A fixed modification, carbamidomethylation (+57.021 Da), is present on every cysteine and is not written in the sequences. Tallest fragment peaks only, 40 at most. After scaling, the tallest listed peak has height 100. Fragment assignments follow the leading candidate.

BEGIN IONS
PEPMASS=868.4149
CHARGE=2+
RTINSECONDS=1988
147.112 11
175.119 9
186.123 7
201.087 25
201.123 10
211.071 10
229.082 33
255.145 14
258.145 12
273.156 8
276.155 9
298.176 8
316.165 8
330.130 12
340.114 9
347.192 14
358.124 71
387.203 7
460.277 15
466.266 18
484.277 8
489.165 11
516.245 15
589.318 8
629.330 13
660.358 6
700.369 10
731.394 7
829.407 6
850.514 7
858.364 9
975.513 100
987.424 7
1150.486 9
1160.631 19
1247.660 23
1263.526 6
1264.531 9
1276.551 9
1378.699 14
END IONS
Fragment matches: {"y9": 975.51, "b3": 358.12, "b2": 229.08, "a2": 201.09, "y12": 1247.66, "y11": 1160.63, "internal PFAAE": 516.25, "y4": 460.28, "y13": 1378.70, "y3": 347.19, "internal SGK-H2O": 255.15, "internal PFAAEL": 629.33, "a3": 330.13, "y2-H2O": 258.15, "y1": 147.11, "b4": 489.17, "b2-H2O": 211.07, "b12": 1276.55, "b8": 858.36, "y2": 276.16, "b3-H2O": 340.11, "internal SGK": 273.16, "internal PFA": 316.17, "y5": 589.32, "internal GK": 186.12, "y7": 731.39, "internal PFAA": 387.20, "b9-H2O": 987.42, "y6": 660.36}
Peptide: (+42.01)-DAEMSGKPFAAELAEK (very likely, 85%); other (long shot, 15%)
Modifications: acetylation on the N-terminus; Elemental formula: C75H118N18O27S; Error: +1.0 ppm; Bond coverage: 13 of 15; Protein: YD repeat protein (Fjoh_2667, A5FDH9); Location: 950-965; Order taken from the database: D1-A2, G6-K7

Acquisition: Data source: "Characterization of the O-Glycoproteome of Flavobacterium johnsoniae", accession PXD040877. Taxonomy: Flavobacterium johnsoniae UW101. Digestion protease: trypsin. The instrument used was Orbitrap Fusion Lumos.